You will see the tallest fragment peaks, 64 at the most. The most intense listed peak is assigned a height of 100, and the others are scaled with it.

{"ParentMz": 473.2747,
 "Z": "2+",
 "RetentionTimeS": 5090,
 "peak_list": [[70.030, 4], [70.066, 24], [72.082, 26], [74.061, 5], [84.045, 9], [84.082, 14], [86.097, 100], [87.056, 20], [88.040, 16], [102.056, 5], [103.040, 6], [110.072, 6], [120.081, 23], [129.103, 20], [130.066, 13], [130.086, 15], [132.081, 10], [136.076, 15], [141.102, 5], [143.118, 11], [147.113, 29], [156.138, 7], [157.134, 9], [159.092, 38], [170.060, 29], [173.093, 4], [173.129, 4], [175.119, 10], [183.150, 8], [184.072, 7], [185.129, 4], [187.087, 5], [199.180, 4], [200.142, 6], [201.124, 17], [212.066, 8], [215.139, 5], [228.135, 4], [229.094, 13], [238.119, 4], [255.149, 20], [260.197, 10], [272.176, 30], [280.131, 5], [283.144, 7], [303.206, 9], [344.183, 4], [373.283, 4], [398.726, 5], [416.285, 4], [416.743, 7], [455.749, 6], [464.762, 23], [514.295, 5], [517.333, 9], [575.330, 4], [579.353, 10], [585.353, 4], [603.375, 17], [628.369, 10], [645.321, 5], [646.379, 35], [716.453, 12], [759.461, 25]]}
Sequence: WLETIGVK
Confidence: 99%
Modifications: none
Formula: C45H72N10O12
Theoretical neutral mass: 944.5331 Da
Mass error: +1.8 ppm
Protein: Good for full DBP5 activity protein 2 (GFD2, P25370)
Observed mass: 944.535 Da
Order not shown by the fragments: G6-V7
What each peak is: {"86.097": "immonium L/I", "159.092": "immonium W", "646.379": "y6", "272.176": "a2", "147.113": "y1", "72.082": "immonium V", "759.461": "y7", "464.762": "precursor-NH3²⁺", "129.103": "y1-H2O", "130.086": "y1-NH3", "84.082": "immonium K-NH3", "628.369": "y6-H2O", "517.333": "y5", "303.206": "y3", "84.045": "immonium E-H2O", "102.056": "immonium E", "215.139": "internal TI", "74.061": "immonium T", "344.183": "internal LET", "416.285": "y4"}

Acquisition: Derived from Saccharomyces cerevisiae. The sample: treatment: anti-FLAG pull-down (bait Xrn1-FLAG); extract: SDS-PAGE in-gel tryptic digest. The protease here was trypsin. Note that the data were acquired on Q Exactive with HCD fragmentation.